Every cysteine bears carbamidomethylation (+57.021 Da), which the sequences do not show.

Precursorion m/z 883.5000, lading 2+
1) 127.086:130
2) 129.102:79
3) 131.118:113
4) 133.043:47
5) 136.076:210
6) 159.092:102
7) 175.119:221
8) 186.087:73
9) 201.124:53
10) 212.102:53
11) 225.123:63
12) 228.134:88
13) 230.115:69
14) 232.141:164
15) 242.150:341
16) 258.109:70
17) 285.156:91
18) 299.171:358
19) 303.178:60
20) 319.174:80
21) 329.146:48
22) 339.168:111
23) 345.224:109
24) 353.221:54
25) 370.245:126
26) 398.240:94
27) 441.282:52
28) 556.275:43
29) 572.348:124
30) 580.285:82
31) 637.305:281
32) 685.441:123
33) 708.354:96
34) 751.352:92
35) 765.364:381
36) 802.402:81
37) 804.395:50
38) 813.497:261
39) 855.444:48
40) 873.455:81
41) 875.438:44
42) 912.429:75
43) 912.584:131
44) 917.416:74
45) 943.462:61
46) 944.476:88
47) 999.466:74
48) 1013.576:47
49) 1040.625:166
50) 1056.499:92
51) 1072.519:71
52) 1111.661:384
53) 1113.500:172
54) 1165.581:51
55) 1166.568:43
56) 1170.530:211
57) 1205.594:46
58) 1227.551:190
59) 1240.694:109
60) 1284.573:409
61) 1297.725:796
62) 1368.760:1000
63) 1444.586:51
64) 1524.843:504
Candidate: LQGVAGEAQVQLNLLGR
Assignment confidence: 99%
PTMs: none
Intensity explained: 55%
Bonds covered: 13 of 16
Measured neutral mass: 1764.985 Da
Order taken from the database: L1-Q2, Q9-V10, N13-L14
Peaks accounted for: y1 175.119, QG internal 186.087, b2-NH3 225.123, QV internal 228.134, y2 232.141, b2 242.150, AGE internal 258.109, QGV internal 285.156, b3 299.171, EAQ internal 329.146, y3 345.224, a4 370.245, b4 398.240, y4-NH3 441.282, y5 572.348, y6 685.441, y7 813.497, y9 1040.625, y10 1111.661, y11 1240.694, y12 1297.725, y13 1368.760, y15 1524.843

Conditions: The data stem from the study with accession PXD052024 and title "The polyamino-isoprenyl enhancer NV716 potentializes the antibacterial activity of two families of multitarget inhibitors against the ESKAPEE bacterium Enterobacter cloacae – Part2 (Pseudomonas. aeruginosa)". The sample originates from Pseudomonas aeruginosa BWHPSA046. Target proteins of the cyclophostin/cyclipostin analog inhibitor probe CyC32yne were captured from a total lysate of Pseudomonas aeruginosa PAO1 by click-chemistry activity-based protein profiling. Probe-treated lysate was compared with a DMSO control lysate by label-free proteomics. Recorded for this sample: strain: PAO1; material: total cell lysate; extract: streptavidin enrichment of desthiobiotin-clicked proteins. The protein sample was treated with trypsin for digestion. Spectra from Q Exactive Plus. Processing: isotope clusters collapsed and converted to charge 1; other peaks left as measured.